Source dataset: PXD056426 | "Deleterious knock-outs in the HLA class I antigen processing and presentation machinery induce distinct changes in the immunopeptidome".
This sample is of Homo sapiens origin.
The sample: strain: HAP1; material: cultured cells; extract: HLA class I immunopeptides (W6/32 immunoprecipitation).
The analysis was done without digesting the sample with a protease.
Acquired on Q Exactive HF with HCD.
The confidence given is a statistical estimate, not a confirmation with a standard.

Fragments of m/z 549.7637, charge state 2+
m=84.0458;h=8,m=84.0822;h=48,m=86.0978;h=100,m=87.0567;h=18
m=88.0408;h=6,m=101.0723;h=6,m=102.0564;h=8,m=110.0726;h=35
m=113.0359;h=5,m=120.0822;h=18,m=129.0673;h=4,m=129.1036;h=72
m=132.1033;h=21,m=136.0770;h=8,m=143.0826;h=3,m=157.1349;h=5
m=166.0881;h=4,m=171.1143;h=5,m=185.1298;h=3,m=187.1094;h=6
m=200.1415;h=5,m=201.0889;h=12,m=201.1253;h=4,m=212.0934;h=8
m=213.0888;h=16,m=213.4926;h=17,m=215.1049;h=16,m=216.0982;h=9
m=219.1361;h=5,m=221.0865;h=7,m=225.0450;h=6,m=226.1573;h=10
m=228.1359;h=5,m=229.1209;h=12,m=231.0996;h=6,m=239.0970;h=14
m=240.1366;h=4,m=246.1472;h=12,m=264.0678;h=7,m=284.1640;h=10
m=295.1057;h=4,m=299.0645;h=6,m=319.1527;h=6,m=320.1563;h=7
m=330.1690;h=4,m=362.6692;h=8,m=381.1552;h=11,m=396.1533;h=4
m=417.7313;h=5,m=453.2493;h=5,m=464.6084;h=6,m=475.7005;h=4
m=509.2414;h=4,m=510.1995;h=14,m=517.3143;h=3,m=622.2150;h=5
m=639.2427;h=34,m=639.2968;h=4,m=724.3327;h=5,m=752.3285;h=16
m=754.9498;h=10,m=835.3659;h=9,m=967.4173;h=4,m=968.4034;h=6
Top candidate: NEHEEITNL
Posterior probability: 99%
Alternative assignments: n/a
PTMs: none | Elemental formula: C45H71N13O19 | Calculated mass: 1097.4989 Da | Intensity explained: 45% | Species: Homo sapiens
Peaks accounted for: 86.0978 -> immonium L/I, 110.0726 -> immonium H, 639.2427 -> b5, 132.1033 -> y1, 87.0567 -> a1, 752.3285 -> b6, 510.1995 -> b4, 229.1209 -> y2-NH3, 246.1472 -> y2, 381.1552 -> b3, 835.3659 -> b7-H2O, 216.0982 -> a2, 102.0564 -> immonium E, 84.0458 -> immonium E-H2O, 622.2150 -> b5-NH3, 724.3327 -> a6, 228.1359 -> y2-H2O, 509.2414 -> internal HEEI, 396.1533 -> internal EHE, 330.1690 -> y3-NH3, 475.7005 -> b8-NH3++, 967.4173 -> b8